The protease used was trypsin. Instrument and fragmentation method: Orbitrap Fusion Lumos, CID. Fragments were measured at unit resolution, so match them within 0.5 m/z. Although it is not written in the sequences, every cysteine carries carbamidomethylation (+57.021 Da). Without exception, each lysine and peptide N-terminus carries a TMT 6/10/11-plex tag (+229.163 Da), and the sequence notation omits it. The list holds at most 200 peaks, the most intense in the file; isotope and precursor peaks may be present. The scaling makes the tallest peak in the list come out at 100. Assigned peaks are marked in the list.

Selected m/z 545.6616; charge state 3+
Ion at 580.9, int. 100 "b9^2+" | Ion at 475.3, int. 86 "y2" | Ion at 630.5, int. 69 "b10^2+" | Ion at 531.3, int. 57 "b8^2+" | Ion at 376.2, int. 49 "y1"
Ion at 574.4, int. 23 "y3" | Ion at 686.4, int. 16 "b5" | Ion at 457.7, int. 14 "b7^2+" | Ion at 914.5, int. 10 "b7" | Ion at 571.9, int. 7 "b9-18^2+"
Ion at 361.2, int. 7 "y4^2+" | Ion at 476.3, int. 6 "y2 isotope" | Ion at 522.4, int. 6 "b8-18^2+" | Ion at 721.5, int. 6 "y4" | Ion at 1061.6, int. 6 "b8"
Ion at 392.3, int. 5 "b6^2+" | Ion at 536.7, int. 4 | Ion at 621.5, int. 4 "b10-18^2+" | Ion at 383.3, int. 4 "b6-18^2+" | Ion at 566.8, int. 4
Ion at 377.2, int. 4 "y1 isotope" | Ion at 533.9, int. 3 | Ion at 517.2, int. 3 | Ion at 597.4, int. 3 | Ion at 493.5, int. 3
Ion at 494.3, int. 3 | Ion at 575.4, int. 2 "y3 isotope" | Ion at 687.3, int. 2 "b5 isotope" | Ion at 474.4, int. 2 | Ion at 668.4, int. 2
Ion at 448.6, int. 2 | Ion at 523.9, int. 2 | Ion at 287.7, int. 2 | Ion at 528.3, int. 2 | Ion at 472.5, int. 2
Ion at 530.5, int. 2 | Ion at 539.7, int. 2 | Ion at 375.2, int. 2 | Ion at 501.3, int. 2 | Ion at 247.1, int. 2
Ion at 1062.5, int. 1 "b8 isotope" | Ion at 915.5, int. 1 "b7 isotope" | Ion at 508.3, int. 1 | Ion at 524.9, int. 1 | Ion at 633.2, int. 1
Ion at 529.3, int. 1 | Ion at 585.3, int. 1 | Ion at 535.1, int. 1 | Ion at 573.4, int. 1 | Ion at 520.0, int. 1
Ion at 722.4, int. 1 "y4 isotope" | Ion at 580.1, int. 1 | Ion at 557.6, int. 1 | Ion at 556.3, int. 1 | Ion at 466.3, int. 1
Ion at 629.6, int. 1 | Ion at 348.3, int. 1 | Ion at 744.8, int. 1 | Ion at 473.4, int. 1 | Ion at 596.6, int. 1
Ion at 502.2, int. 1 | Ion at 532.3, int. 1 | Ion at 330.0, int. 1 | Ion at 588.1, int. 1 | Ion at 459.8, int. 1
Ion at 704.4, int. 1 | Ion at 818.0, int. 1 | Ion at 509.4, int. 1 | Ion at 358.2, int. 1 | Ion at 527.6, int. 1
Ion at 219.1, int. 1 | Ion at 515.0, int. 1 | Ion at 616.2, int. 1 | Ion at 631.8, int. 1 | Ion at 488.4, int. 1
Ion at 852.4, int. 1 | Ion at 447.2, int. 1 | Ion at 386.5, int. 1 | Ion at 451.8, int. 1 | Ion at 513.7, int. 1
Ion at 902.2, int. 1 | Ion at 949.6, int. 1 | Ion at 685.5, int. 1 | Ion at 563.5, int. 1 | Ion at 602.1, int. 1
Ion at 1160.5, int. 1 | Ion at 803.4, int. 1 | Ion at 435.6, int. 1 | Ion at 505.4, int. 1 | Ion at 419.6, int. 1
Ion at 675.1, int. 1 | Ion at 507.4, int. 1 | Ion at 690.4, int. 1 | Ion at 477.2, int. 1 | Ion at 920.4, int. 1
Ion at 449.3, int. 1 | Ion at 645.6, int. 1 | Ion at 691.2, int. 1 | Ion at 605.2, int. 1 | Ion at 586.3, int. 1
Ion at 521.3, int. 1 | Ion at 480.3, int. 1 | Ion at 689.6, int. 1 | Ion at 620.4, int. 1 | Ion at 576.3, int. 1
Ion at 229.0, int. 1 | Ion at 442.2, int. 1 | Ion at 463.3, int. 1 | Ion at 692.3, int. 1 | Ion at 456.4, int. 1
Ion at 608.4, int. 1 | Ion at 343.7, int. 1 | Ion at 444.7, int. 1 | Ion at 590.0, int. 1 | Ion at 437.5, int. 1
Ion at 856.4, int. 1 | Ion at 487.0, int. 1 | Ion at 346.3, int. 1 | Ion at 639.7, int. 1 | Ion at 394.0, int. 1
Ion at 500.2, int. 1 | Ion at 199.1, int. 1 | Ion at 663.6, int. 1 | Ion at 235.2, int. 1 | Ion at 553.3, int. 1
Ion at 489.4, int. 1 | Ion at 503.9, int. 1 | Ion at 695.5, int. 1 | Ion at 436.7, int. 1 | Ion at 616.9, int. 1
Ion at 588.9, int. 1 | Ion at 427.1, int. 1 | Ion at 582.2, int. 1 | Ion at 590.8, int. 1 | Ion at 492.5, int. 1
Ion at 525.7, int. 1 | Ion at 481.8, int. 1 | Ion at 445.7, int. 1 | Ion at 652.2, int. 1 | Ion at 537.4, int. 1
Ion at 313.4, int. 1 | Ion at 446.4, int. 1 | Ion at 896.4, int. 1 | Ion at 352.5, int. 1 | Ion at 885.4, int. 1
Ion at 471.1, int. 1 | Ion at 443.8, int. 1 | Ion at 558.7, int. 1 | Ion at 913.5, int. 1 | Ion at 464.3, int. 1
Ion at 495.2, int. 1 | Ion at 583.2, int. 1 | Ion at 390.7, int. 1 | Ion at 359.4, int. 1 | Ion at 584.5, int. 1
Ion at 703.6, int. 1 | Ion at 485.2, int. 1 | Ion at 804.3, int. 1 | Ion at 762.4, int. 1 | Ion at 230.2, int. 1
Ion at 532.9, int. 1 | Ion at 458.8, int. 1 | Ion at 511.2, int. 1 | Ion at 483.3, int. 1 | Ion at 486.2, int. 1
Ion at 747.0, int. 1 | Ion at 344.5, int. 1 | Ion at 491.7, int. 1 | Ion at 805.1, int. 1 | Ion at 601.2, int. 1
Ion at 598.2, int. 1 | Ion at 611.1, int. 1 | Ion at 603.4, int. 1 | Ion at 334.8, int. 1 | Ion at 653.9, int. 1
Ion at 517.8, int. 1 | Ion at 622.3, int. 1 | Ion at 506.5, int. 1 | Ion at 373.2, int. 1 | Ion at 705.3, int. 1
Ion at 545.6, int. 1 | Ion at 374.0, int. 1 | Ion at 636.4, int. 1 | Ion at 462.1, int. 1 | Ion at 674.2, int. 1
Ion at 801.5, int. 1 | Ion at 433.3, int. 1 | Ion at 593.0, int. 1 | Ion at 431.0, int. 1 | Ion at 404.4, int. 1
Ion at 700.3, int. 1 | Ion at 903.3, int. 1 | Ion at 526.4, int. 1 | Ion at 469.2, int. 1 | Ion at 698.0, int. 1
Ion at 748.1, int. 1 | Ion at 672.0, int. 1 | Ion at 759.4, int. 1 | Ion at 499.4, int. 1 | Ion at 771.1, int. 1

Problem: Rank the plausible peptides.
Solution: QVAGTPMFVVK (almost certain)

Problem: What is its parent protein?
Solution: Elongation factor 2 (EEF2, P13639), residues 775 to 785.